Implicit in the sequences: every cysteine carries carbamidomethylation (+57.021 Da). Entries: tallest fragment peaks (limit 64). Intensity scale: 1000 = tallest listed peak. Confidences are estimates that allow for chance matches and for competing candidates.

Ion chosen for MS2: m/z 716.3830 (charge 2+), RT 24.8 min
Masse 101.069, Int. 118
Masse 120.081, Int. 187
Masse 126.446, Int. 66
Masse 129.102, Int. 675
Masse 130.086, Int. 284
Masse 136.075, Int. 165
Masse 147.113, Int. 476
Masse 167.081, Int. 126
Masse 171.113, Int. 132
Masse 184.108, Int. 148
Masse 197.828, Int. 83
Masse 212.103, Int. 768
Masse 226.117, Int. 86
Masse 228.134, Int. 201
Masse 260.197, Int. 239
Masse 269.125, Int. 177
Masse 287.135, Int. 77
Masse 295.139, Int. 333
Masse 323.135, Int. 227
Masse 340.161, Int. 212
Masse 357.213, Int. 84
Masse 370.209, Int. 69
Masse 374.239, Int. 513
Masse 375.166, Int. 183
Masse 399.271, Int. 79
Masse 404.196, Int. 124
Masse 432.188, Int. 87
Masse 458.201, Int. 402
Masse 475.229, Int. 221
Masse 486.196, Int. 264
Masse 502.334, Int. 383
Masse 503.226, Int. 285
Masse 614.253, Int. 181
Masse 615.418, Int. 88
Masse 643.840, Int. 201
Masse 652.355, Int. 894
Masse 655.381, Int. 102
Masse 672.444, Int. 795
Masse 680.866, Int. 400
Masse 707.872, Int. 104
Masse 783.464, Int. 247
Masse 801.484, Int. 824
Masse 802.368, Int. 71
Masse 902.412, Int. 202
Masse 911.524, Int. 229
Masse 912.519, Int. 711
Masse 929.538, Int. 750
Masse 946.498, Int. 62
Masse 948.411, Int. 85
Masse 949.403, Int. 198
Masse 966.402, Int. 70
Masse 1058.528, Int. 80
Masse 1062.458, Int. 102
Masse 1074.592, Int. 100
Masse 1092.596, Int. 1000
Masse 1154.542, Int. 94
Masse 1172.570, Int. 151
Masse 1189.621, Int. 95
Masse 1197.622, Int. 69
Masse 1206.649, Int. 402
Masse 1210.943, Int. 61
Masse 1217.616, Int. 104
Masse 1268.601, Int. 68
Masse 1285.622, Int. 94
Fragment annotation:
101.07  a2
129.10  y1-H2O
130.09  y1-NH3
136.08  imm(Y)
147.11  y1
171.11  int. GL
184.11  int. PN-CO
212.10  int. PN
226.12  b3
228.13  int. NL
260.20  y2
269.13  int. GPN
323.14  b4-NH3
340.16  b4
357.21  y3-NH3
374.24  y3
375.17  int. PNY
432.19  int. GPNY
475.23  a5
486.20  b5-NH3
502.33  y4
503.23  b5
614.25  b6-NH3
615.42  y5
643.84  y11-NH3²⁺
652.36  y11²⁺
672.44  y6
680.87  y12²⁺
707.87  parent-NH3²⁺
801.48  y7
911.52  y8-H2O
912.52  y8-NH3
929.54  y8
1058.53  b10
1074.59  y9-H2O
1092.60  y9
1172.57  b11
1189.62  y10-NH3
1206.65  y10
Proposed peptides:
- AGPNYQEGLKNLK: near certain, 99%
Modified residues: none; Elemental formula: C63H102N18O20; Theoretical neutral mass: 1430.7518 Da; Error: -0.2 ppm; Intensity explained: 80%; Bond coverage: 12 of 12; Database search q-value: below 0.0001; Taxon: Sordaria macrospora

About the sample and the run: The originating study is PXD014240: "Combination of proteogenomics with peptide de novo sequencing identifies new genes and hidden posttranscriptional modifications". The sample was obtained from Sordaria macrospora. The sample: strain: R19027 (wild type); genotype: wild type; genome: PRJNA391581; material: mycelium; time: 7 days; medium: BMM liquid medium; method: trypsin digestion, pH 8. Proteolysis was carried out with trypsin.